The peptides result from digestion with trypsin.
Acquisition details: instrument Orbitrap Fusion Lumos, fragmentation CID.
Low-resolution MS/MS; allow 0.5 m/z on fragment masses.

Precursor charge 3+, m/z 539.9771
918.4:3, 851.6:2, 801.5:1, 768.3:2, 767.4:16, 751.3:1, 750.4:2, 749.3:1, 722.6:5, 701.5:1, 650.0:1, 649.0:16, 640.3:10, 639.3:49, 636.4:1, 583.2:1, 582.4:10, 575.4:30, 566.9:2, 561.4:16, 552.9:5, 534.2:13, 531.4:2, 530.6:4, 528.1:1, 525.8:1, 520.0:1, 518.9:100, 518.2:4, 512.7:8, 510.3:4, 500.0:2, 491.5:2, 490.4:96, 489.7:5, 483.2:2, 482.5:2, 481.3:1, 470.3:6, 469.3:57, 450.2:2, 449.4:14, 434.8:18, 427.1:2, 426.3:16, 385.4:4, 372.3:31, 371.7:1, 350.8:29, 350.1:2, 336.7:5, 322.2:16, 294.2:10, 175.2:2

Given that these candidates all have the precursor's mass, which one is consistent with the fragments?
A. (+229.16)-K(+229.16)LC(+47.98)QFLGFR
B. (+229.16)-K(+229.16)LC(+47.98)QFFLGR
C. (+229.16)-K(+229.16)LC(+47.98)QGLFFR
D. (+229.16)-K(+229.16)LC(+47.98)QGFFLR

C
Matched b and y ions: 12 for A, 10 for B, 16 for C and 13 for D.

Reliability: strong
What each peak is:
mz,ion
175.2,y1
294.2,b1^2
322.2,y2
350.8,b2^2
426.3,b3^2
469.3,y3
470.3,y3 M+1
490.4,b4^2
518.9,b5^2
534.2,prec-18^3
575.4,b6^2
582.4,y4
583.2,y4 M+1
639.3,y5
640.3,y5 M+1
649.0,b7^2
722.6,b8^2
767.4,y6
768.3,y6 M+1
918.4,y7